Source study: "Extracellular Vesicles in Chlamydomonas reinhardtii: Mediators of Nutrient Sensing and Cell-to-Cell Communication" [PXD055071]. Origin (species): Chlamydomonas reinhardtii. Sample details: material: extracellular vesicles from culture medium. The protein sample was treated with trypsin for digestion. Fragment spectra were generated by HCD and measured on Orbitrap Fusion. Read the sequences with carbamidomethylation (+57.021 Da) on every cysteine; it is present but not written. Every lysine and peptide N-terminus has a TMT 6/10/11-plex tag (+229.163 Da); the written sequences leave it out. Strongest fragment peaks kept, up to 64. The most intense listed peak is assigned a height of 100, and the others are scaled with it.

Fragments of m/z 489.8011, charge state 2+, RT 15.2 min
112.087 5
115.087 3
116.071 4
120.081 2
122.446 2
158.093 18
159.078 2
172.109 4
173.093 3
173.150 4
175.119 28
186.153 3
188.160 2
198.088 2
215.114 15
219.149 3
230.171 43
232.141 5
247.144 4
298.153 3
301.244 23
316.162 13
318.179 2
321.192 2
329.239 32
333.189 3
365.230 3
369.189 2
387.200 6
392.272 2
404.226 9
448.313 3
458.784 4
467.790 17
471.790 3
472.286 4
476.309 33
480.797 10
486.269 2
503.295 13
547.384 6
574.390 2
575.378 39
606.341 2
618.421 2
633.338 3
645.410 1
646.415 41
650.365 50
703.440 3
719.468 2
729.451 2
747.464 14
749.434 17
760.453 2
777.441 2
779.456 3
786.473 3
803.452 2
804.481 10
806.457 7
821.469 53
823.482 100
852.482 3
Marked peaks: y1 (175.119); y2 (232.141); y3 (333.189); y4 (404.226); y5 (503.295); y6 (650.365); b1 (329.239); b2 (476.309); b3 (575.378); b4 (646.415); b5 (747.464); b6 (804.481); y1-NH3 (158.093); y2-NH3 (215.114); y3-NH3 (316.162); y4-NH3 (387.200); y5-NH3 (486.269); y6-NH3 (633.338); b5-H2O (729.451); b6-H2O (786.473); a1 (301.244); a2 (448.313); a3 (547.384); a4 (618.421); a5 (719.468); parent-H2O(2+) (480.797); int TG (159.078); int AT (173.093); int FV-CO (219.149); int FV (247.144); imm(R-NH3) (112.087); imm(F) (120.081); whole tag (230.171)
Hits:
1. VFVATGR	99%
Calculated mass: 977.5861 Da | Share of listed intensity explained: 63% | Bonds covered: 6 of 6 | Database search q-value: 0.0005 | Protein: Uncharacterized protein (CHLRE_06g278212v5, A0A2K3DP61) | Location: 1131-1137 | Taxon: Chlamydomonas reinhardtii | Measured neutral mass: 977.588 Da